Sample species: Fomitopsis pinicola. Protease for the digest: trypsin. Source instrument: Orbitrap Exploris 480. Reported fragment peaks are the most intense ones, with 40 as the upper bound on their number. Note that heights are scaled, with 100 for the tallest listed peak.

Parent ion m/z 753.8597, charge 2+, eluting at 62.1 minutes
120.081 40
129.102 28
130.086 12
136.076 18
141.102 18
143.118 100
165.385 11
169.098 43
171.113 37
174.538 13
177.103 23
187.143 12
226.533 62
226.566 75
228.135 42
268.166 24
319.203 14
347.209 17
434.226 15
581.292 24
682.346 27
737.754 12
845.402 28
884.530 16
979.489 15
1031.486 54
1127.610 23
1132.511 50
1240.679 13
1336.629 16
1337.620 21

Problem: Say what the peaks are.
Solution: y3 319.203 | y4 434.226 | y5 581.292 | y6 682.346 | y7 845.402 | y9 1031.486 | y10 1132.511 | y12 1336.629 | b2 171.113 | b3 228.135 | y1-H2O 129.102 | y1-NH3 130.086 | a2 143.118 | immonium F 120.081 | immonium Y 136.076

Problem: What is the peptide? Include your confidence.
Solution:
- AVGFTGEYTFDATK (confidence 0.99)

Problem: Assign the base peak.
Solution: The signal at m/z 143.118 is annotated a2: the first 2 residues (AV), charge 1+, minus CO.

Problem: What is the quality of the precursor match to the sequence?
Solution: Compared with the calculated m/z (753.8592), the error amounts to +0.7 ppm.